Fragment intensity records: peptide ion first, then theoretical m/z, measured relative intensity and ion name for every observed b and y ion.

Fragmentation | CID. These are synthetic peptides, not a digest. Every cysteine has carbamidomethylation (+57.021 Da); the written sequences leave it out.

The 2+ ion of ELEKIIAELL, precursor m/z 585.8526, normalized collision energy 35
	243.134 [6] = b2
	245.186 [56] = y2
	372.177 [3] = b3
	374.229 [14] = y3
	445.266 [57] = y4
	463.763 [18] = b8++
	464.789 [4] = y8++
	500.271 [7] = b4
	520.305 [100] = b9++
	521.331 [24] = y9++
	558.350 [18] = y5
	613.356 [7] = b5
	671.434 [8] = y6
	726.440 [42] = b6
	797.477 [18] = b7
	799.529 [4] = y7
	926.519 [76] = b8
	928.571 [8] = y8
	1039.603 [21] = b9

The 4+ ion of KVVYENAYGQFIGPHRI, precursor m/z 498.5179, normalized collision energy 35
	228.171 [1] = b2
	288.203 [1] = y2
	290.172 [3] = y5++
	310.176 [3] = b5++
	327.239 [8] = b3
	346.714 [1] = y6++
	367.198 [13] = b6++
	396.549 [65] = y10+++
	402.716 [35] = b7++
	420.248 [23] = y7++
	425.262 [3] = y3
	458.242 [14] = y12+++
	484.248 [12] = b8++
	490.302 [19] = b4
	512.788 [100] = y9++
	522.315 [3] = y4
	555.611 [9] = y14+++
	579.336 [5] = y5
	588.634 [3] = y15+++
	594.320 [94] = y10++
	619.345 [8] = b5
	620.657 [4] = b16+++
	621.656 [4] = y16+++
	629.838 [21] = y11++
	686.860 [8] = y12++
	692.420 [1] = y6
	733.388 [25] = b6
	735.375 [4] = b13++
	804.425 [27] = b7
	839.489 [1] = y7

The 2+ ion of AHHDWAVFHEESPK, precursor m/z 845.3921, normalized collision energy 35
	331.198 [3] = y3
	346.162 [2] = b3
	460.240 [3] = y4
	461.189 [8] = b4
	589.283 [4] = y5
	647.268 [5] = b5
	672.815 [3] = y11++
	718.306 [9] = b6
	723.813 [4] = b12++
	726.342 [9] = y6
	741.344 [100] = y12++
	772.339 [2] = b13++
	809.873 [7] = y13++
	817.374 [12] = b7
	873.410 [19] = y7
	964.442 [7] = b8
	972.479 [12] = y8
	1043.516 [14] = y9
	1101.501 [5] = b9
	1229.595 [24] = y10
	1230.544 [19] = b10
	1344.622 [15] = y11
	1359.587 [6] = b11
	1446.619 [3] = b12
	1481.681 [13] = y12

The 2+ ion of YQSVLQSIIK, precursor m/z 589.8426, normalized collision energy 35
	260.197 [2] = y2
	292.129 [31] = b2
	373.281 [1] = y3
	379.161 [3] = b3
	460.313 [17] = y4
	478.230 [2] = b4
	508.311 [3] = y9++
	701.456 [22] = y6
	719.372 [2] = b6
	800.524 [11] = y7
	887.556 [100] = y8
	919.488 [2] = b8
	1015.615 [1] = y9
	1032.572 [3] = b9

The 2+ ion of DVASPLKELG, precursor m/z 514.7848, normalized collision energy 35
	189.123 [4] = y2
	215.103 [14] = b2
	286.140 [10] = b3
	318.166 [1] = y3
	328.703 [4] = y6++
	356.205 [2] = b7++
	372.219 [1] = y7++
	373.172 [22] = b4
	407.737 [4] = y8++
	420.727 [11] = b8++
	446.261 [5] = y4
	457.271 [4] = y9++
	470.225 [16] = b5
	477.269 [100] = b9++
	559.345 [2] = y5
	583.309 [4] = b6
	656.398 [34] = y6
	711.404 [4] = b7
	743.430 [15] = y7
	814.467 [20] = y8
	840.446 [40] = b8
	953.530 [1] = b9